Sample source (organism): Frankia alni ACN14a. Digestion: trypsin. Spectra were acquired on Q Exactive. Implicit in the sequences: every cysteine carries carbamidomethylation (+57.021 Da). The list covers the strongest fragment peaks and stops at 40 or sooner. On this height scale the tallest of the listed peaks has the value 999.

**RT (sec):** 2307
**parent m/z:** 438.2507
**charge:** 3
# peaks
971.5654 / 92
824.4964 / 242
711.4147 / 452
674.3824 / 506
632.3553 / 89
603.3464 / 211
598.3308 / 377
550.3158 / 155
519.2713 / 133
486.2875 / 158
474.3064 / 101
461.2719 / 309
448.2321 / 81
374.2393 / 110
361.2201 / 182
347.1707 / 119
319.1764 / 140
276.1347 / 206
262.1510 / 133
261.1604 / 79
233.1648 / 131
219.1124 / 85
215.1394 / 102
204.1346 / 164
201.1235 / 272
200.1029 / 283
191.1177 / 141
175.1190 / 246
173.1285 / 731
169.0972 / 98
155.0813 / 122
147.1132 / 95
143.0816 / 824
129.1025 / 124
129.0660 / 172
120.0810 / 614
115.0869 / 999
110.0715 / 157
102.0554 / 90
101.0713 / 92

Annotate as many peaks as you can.
y1 +K = 147.1132, y2 +G = 204.1346, y4 +GL = 374.2393, y5 +S = 461.2719, y6 +H = 598.3308, y7 +L = 711.4147, y8 +I = 824.4964, y9 +F = 971.5654, y9 2+ = 486.2875, y11 2+ +GA = 550.3158, b2 +AA = 143.0816, y1-H2O = 129.1025, a2 = 115.0869, int. AG-CO = 101.0713, int. AG = 129.0660, int. AF-CO = 191.1177, int. AAG = 200.1029, int. AF = 219.1124, int. FI-CO = 233.1648, int. FI = 261.1604, int. GAF = 276.1347, int. AGAF = 347.1707, Imm-H = 110.0715, Imm-F = 120.0810

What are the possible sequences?
1. AAAGAFILHSGLGK (prob. 0.99)